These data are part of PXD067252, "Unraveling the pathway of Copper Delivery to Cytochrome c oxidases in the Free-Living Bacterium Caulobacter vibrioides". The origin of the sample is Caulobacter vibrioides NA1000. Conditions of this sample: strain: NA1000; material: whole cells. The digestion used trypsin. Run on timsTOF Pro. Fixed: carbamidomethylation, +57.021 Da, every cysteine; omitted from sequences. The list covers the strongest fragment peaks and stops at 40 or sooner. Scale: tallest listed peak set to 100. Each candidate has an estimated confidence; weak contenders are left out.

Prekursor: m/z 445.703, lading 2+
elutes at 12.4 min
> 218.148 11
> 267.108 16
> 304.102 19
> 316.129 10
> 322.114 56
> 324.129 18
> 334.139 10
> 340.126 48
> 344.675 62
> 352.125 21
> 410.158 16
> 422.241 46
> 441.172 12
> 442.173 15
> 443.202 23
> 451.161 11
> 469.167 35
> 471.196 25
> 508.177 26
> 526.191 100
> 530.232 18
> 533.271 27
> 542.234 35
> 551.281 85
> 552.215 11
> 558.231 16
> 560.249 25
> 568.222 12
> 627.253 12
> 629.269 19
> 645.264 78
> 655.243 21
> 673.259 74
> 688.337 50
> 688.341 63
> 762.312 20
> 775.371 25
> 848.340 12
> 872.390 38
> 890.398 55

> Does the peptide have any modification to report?
No modification to report.

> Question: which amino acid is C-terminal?
That is lysine (K).

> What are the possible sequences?
1) DSHEGFAK	0.99

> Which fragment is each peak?
- 218.148: y2
- 267.108: int. HE
- 316.129: int. EGF-H2O
- 322.114: b3-H2O
- 324.129: int. HEG
- 334.139: int. EGF
- 340.126: b3
- 344.675: y6++
- 422.241: y4
- 441.172: a4
- 451.161: b4-H2O
- 469.167: b4
- 471.196: int. HEGF
- 508.177: b5-H2O
- 526.191: b5
- 533.271: y5-H2O
- 551.281: y5
- 645.264: a6
- 655.243: b6-H2O
- 673.259: b6
- 688.341: y6
- 775.371: y7
- 890.398: p

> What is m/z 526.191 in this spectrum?
m/z 526.191 represents b5, namely the first 5 residues (DSHEG), charge 1+.